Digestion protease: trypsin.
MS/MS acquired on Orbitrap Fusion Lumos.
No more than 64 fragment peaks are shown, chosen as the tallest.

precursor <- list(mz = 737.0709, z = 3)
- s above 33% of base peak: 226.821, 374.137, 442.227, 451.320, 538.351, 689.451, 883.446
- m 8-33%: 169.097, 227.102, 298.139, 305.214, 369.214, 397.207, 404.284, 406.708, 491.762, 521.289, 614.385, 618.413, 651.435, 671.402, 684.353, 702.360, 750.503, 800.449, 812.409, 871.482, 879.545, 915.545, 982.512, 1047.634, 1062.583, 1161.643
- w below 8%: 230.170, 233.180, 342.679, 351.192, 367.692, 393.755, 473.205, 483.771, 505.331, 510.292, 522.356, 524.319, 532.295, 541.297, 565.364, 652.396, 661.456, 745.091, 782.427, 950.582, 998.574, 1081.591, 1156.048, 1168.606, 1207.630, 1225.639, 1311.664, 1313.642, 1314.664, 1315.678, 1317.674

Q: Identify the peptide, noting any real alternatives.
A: [TMTpro]-TDYQAVVSGIAEGYK[TMTpro] (prob. 0.99)

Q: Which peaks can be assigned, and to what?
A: 451.320 y1, 614.385 y2, 671.402 y3, 800.449 y4, 871.482 y5, 521.289 b2, 684.353 b3, 812.409 b4, 883.446 b5, 982.512 b6, 1081.591 b7, 1168.606 b8, 1225.639 b9, 782.427 y4-H2O, 1207.630 b9-H2O, 305.214 cleaved tag
Probably co-isolated: [TMTpro]-VTLAPEM[Oxidation]VPAEVISK[TMTpro] [z=3] - 505.331 b2, 538.351 y2, 618.413 b3, 651.435 y3, 689.451 b4, 750.503 y4, 879.545 y5, 915.545 b6, 950.582 y6, 1047.634 y7, 1062.583 b7, 1161.643 b8